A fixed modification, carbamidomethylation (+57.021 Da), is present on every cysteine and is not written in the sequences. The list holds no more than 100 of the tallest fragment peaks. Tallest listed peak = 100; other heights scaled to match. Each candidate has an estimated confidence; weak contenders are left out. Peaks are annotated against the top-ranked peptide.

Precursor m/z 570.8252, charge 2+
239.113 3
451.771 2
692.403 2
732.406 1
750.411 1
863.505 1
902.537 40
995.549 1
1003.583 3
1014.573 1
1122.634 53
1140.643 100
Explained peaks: 692.403 [y5], 902.537 [y7], 451.771 [y7 2+], 1003.583 [y8], 239.113 [b2], 750.411 [b6], 863.505 [b7], 732.406 [b6-H2O], 1140.643 [precursor]
Match: HTPLSK[hydroxyisobutyryl]LMK 90%
Chemical formula: C51H89N13O14S
Calculated mass: 1139.6373 Da
Precursor error: -1.2 ppm
Intensity explained: 74%
Bond coverage: 5 of 8
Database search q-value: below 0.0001
Precursor neutral mass: 1139.636 Da

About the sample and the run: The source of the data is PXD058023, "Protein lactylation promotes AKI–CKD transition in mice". Sample from Mus musculus. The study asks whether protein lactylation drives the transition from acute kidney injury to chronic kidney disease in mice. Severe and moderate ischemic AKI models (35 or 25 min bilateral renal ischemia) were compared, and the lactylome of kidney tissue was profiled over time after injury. Experimental condition: material: kidney. Enzymatic digestion was performed using trypsin. MS instrument: timsTOF Pro. These are deconvoluted peaks, so an ion of higher charge, the precursor included, can appear at its 1+ m/z.